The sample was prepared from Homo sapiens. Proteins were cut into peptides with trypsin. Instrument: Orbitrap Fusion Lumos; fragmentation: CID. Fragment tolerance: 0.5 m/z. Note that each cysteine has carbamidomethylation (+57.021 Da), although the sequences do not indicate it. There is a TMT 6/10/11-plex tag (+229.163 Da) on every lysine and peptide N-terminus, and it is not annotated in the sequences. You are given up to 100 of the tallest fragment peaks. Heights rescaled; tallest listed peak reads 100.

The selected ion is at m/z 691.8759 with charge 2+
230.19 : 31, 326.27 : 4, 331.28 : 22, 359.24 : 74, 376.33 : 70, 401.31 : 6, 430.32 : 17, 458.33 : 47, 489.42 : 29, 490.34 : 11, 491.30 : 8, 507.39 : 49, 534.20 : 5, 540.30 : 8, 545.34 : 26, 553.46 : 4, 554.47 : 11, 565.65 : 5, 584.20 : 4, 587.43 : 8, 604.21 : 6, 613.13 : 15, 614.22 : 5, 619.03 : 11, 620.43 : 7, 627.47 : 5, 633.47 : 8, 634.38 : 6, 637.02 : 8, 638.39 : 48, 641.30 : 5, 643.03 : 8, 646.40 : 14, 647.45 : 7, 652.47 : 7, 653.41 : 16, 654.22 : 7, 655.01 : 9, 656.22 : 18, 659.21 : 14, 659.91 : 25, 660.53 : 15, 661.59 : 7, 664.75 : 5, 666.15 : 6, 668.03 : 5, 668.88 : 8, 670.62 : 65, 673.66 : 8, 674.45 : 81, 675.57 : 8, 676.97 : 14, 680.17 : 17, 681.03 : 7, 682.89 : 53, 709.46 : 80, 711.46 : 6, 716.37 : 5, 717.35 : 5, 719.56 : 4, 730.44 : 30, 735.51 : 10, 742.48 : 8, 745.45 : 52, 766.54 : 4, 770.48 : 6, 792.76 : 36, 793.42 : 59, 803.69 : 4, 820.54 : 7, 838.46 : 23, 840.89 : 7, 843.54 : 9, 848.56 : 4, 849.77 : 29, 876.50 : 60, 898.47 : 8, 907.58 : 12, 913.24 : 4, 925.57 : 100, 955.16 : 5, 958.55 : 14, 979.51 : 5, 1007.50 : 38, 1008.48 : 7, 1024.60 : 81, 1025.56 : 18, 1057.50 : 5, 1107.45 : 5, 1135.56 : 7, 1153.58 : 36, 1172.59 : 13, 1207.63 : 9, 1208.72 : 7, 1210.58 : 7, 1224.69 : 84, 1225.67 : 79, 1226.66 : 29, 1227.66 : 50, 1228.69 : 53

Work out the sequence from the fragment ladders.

The neutral mass is 1381.737 Da for the 2+ precursor at m/z 691.8759.

The y series goes from the C-terminus, and its starting value is water plus a proton (19.018):
y1 376.33: +357.31 = K(+229.16)
y2 507.39: +131.06 = M
y3 638.39: +131.00 = M
y4 709.46: +71.07 = A
y5 838.46: +129.00 = E
y6 925.57: +87.11 = S
y7 1024.60: +99.03 = V
From the final y ion to the whole peptide (MH+): 358.14 = E with the terminal +229.16

Reading from the N-terminal end, the b series starts at a proton (1.007):
b1 359.24: +358.23 = E with the terminal +229.16
b2 458.33: +99.09 = V
b3 545.34: +87.01 = S
b4 674.45: +129.11 = E
b5 745.45: +71.00 = A
b6 876.50: +131.05 = M
b7 1007.50: +131.00 = M
What remains between the final b ion and the whole peptide (MH+, less water)? 357.23 = K(+229.16)

For the matched peptide, EVSEAMMK, the calculated mass is 1381.735 Da.

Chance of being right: 99%
Peak labels:
ion	m/z
a_1	331.28
b_1	359.24
y_1	376.33
a_2	430.32
b_2	458.33
y_2-H2O	489.42
y_2	507.39
b_3	545.34
y_3-H2O	620.43
y_3	638.39
a_4	646.40
b_4	674.45
b_4 13C	675.57
p-H2O++	682.89
y_4	709.46
b_5	745.45
y_5-H2O	820.54
y_5	838.46
b_6	876.50
y_6-H2O	907.58
y_6	925.57
a_7	979.51
b_7	1007.50
b_7 13C	1008.48
y_7	1024.60
y_7 13C	1025.56